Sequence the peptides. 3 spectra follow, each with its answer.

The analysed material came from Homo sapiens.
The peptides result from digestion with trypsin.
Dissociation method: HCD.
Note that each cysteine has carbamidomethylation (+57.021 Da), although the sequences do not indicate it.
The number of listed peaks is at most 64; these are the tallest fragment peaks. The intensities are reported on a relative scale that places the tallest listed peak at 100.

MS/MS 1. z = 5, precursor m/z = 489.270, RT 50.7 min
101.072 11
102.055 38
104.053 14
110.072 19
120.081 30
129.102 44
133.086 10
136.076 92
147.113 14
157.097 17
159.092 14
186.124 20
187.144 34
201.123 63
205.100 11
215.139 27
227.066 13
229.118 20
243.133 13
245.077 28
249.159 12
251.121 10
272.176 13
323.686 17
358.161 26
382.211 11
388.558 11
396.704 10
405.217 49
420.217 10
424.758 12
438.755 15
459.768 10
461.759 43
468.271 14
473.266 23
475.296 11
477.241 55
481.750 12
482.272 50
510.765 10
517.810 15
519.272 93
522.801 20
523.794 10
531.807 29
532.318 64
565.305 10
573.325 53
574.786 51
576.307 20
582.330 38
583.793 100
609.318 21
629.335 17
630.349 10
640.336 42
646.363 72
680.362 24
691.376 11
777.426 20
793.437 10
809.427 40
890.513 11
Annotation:
101.072 immonium Q
102.055 immonium E
110.072 immonium H
129.102 y(1)-18
136.076 immonium Y
147.113 y(1)
186.124 b(2)
187.144 int TL-28
201.123 int LS
215.139 int TL
227.066 int ED-18
229.118 int DL
243.133 int LE
245.077 int ED
323.686 y(6)^2
358.161 int LED
382.211 b(7)^2
388.558 b(11)^3
396.704 y(7)-17^2
405.217 y(7)^2
438.755 b(8)^2
461.759 y(8)^2
473.266 b(9)-18^2
475.296 y(4)
482.272 b(9)^2
519.272 y(9)^2
522.801 b(10)-18^2
531.807 b(10)^2
532.318 y(5)
573.325 b(11)-18^2
574.786 y(10)-18^2
582.330 b(11)^2
583.793 y(10)^2
629.335 y(6)-17
640.336 y(11)^2
646.363 y(6)
680.362 b(19)^3
809.427 y(7)
Best match: GKNVVHQLSVTLEDLYNGATRK
Match confidence: 99%
Molecular formula: C106H176N32O34

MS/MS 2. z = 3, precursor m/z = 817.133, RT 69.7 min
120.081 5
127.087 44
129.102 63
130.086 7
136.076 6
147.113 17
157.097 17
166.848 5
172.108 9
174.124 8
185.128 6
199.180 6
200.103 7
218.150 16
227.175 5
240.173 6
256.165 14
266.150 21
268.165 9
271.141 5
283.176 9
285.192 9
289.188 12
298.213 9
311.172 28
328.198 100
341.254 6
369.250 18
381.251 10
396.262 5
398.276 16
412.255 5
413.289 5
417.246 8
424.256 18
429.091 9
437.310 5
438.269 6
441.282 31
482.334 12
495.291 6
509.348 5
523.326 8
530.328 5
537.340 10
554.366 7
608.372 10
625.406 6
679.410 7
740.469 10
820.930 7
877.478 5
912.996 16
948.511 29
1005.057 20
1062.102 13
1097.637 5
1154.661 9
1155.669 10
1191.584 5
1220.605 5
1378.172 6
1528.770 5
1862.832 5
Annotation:
129.102 y(1)-18
130.086 y(1)-17
147.113 y(1)
172.108 a(2)
185.128 int LA
199.180 int LL-28
200.103 b(2)
218.150 y(2)
227.175 int LL
256.165 int LAA
271.141 int QAA
289.188 y(3)
298.213 int LLA
311.172 b(3)-17
328.198 b(3)
341.254 int VKL
369.250 int LLAA
396.262 b(8)-18^2
413.289 a(4)
417.246 y(4)
424.256 b(4)-17
441.282 b(4)
523.326 int PLLQA
530.328 y(5)
537.340 b(5)-17
554.366 b(5)
608.372 b(6)-17
625.406 b(6)
679.410 b(7)-17
740.469 y(7)
820.930 y(16)^2
877.478 y(17)^2
912.996 y(18)^2
948.511 y(19)^2
1005.057 y(20)^2
1097.637 y(11)
1154.661 y(12)
1155.669 y(12) M+1
Best match: [+43.0058]-GVKLLAALLEDEGGSGRPLLQAAK
Match confidence: 99%
Molecular formula: C107H185N31O34

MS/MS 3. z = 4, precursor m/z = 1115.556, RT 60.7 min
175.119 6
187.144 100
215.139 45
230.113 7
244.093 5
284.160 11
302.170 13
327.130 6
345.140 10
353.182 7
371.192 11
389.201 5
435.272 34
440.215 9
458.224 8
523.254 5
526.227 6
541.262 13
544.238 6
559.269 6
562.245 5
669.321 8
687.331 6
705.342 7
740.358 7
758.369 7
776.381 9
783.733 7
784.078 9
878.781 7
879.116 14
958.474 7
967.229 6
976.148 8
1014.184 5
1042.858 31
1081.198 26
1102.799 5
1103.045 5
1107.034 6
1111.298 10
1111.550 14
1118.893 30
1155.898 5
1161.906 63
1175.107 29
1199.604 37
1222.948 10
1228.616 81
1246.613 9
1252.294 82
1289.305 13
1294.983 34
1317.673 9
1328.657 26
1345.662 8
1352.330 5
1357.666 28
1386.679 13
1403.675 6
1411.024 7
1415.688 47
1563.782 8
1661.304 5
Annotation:
175.119 y(1)
187.144 a(2)
215.139 b(2)
230.113 int TQ
284.160 b(3)-18
302.170 b(3)
371.192 b(4)-18
389.201 b(4)
435.272 y(3)
458.224 b(5)-18
559.269 b(6)-18
687.331 b(7)-18
705.342 b(7)
758.369 b(8)-18
776.381 b(8)
783.733 y(19)^3
878.781 y(22)^3
879.116 y(22)^3 M+1
958.474 b(10)-18
976.148 y(24)^3
1042.858 y(26)^3
1081.198 y(27)^3
1111.298 precursor-17^4
1111.550 precursor-17^4 M+1
1118.893 y(28)^3
1161.906 y(29)^3
1175.107 y(19)^2
1199.604 y(30)^3
1228.616 y(31)^3
1252.294 y(32)^3
1294.983 y(33)^3
1317.673 y(22)^2
1328.657 y(34)^3
1357.666 y(35)^3
1386.679 y(36)^3
1415.688 y(37)^3
1563.782 y(26)^2
Best match: TLSSSTQASIEIDSLYEGIDFYTSITRARFEELNADLFR
Match confidence: 90%
Molecular formula: C197H304N50O68